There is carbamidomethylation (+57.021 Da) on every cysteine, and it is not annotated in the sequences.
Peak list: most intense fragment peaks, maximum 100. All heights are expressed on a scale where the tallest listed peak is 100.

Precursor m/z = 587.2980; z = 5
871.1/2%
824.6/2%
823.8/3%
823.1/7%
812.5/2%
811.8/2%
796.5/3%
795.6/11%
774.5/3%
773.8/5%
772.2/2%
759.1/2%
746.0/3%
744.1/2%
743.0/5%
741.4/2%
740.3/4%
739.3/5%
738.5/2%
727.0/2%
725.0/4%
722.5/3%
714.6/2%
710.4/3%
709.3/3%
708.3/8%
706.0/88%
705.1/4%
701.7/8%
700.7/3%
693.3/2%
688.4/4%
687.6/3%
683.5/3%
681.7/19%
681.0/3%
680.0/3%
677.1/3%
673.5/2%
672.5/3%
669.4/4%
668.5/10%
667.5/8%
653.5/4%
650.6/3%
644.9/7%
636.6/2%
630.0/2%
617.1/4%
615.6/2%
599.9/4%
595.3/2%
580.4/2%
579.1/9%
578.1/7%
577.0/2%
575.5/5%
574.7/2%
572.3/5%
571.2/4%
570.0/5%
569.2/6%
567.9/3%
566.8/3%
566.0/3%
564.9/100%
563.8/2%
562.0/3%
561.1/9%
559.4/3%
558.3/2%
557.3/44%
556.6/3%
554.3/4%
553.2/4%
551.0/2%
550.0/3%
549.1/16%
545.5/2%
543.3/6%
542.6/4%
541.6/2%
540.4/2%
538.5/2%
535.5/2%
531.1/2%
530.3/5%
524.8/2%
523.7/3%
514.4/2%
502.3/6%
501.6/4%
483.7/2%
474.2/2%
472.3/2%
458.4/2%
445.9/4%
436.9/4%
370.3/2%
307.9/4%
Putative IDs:
1. IPNMDHPQILEPVLHNPDEEDKVPR: almost certain
Chemical formula: C128H202N36O41S; Theoretical neutral mass: 2931.4549 Da; Error: -0.4 ppm; Intensity explained: 8%; Backbone bonds with an ion: 4 of 24; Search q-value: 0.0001; Residues the ladder does not order: I1-H6, P7-E11, P12-L14, N16-R25
Ions assigned: {"y14+++": 549.1, "b15+++": 579.1, "y11++": 668.5, "b6": 708.3, "b6 isotope": 709.3}

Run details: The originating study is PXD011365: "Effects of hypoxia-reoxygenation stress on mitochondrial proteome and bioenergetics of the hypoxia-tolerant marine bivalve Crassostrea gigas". The specimen is from Magallana gigas. Sample details: material: gill mitochondria; extract: phosphoprotein-enriched mitochondrial proteins. Proteins were cut into peptides with trypsin. Low-resolution MS/MS; allow 0.5 m/z on fragment masses.